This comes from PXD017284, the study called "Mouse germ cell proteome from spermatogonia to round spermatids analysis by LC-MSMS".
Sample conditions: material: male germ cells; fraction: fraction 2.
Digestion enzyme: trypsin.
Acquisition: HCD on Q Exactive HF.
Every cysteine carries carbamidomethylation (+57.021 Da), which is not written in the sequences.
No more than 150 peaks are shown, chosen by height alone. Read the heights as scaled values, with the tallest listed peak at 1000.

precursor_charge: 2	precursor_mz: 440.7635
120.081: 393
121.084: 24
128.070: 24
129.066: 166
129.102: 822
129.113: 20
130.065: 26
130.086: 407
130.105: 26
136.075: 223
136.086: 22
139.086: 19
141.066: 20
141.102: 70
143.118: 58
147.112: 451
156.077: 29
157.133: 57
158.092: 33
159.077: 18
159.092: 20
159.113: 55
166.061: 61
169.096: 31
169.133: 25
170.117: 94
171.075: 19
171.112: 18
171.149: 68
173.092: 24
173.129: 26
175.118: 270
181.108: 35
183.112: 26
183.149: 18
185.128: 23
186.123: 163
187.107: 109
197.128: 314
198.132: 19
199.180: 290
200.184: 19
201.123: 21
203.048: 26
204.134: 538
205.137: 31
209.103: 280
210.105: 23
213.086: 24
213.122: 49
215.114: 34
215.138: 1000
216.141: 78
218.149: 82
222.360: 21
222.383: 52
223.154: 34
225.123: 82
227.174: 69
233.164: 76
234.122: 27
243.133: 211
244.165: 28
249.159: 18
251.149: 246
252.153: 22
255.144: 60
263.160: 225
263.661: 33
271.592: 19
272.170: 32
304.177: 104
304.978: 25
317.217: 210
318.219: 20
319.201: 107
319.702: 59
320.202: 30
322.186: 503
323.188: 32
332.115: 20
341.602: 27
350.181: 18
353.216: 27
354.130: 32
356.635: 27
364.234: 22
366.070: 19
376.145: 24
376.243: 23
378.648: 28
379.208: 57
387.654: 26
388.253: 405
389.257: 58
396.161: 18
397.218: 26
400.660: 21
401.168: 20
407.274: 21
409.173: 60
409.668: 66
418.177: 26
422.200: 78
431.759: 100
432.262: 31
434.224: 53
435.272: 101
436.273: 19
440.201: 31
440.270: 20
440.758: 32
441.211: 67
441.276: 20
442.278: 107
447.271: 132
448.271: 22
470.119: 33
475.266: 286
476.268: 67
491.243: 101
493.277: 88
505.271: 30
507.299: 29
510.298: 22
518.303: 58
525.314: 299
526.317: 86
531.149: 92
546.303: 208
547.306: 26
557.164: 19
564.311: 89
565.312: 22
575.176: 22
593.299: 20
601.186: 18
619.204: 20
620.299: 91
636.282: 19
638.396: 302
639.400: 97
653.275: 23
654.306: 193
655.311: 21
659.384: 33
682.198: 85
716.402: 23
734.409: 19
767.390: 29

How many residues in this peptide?
It has 8 residues.

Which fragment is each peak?
147.112 (y1 +K); 204.134 (y2 +G); 317.217 (y3 +I); 388.253 (y4 +A); 525.314 (y5 +H); 263.160 (y5++); 638.396 (y6 +L); 376.243 (y7++ +I); 243.133 (b2 +EI); 493.277 (b4 +LH); 564.311 (b5 +A); 129.102 (y1-H2O); 130.086 (y1-NH3); 186.123 (y2-H2O); 187.107 (y2-NH3); 225.123 (b2-H2O); 475.266 (b4-H2O); 546.303 (b5-H2O); 659.384 (b6-H2O); 716.402 (b7-H2O); 215.138 (a2); 431.759 (prec-H2O++); 143.118 (internal IG-CO); 157.133 (internal AI-CO); 171.112 (internal IG); 181.108 (internal HA-CO); 185.128 (internal AI); 199.180 (internal IL-CO); 209.103 (internal HA); 223.154 (internal LH-CO); 227.174 (internal IL); 251.149 (internal LH); 322.186 (internal LHA); 364.234 (internal ILH); 379.208 (internal HAIG); 435.272 (internal ILHA); 200.184 (internal IL-CO isotope); 205.137 (y2 isotope); 210.105 (internal HA isotope); 216.141 (a2 isotope); 252.153 (internal LH isotope); 263.661 (y5++ isotope); 318.219 (y3 isotope); 323.188 (internal LHA isotope); 389.257 (y4 isotope); 432.262 (prec-H2O++ isotope); 436.273 (internal ILHA isotope); 476.268 (b4-H2O isotope); 526.317 (y5 isotope); 547.306 (b5-H2O isotope); 565.312 (b5 isotope); 639.400 (y6 isotope)

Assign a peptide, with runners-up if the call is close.
EILHAIGK
P(correct): 99%

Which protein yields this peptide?
Amine oxidase [flavin-containing] B (Maob, Q8BW75), residues 449 to 456.

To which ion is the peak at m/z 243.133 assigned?
For m/z 243.133, the assignment is b2: the first 2 residues (EI), charge 1+.

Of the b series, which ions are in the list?
b2, b4 and b5.